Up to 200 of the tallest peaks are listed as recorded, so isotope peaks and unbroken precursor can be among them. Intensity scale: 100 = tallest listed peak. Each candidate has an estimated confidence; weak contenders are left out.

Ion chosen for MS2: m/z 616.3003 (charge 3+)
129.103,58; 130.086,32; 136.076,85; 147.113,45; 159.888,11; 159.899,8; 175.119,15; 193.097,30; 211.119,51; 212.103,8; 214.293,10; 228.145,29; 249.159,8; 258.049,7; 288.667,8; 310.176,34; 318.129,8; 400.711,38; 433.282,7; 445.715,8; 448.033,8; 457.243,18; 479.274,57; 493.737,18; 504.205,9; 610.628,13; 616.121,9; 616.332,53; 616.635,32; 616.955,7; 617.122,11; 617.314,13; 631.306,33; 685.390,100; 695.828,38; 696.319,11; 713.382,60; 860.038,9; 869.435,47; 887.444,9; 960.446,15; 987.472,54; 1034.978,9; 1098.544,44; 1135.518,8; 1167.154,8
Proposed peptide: ARPPGPHSSPNYEFYK (near certain)
Molecular formula: C85H119N23O24
Precursor mass error: -0.4 ppm
Explained intensity: 70%
Bond coverage: 11 of 15
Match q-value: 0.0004
Taxon: Homo sapiens
Stretches of unproven order: A1-R2, P3-G5, P10-N11
Identified fragments: 129.103 y1-H2O, 130.086 y1-NH3, 136.076 Imm-Y, 147.113 y1, 211.119 b2-NH3, 212.103 int. PN, 228.145 b2, 288.667 b6²⁺, 310.176 y2, 400.711 b8²⁺, 457.243 y3, 479.274 b5, 504.205 int. PNYE, 610.628 p-NH3³⁺, 631.306 b12²⁺, 685.390 a7, 695.828 b13²⁺, 713.382 b7, 869.435 b9-H2O, 887.444 b9, 960.446 y7, 1098.544 b11

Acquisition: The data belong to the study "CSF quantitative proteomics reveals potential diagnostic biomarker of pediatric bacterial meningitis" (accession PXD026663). Sample species: Homo sapiens. CSF 50 ul, RapigestSF denaturation, DTT reduction, IAM alkylation, overnight trypsin digestion, desalting; nanoLC (EASY-nLC 1000) Q Exactive Plus, 120 min gradient, DDA HCD. Recorded for this sample: material: cerebrospinal fluid. Digestion enzyme: trypsin. The software merged each recognised isotope cluster into one peak at charge 1.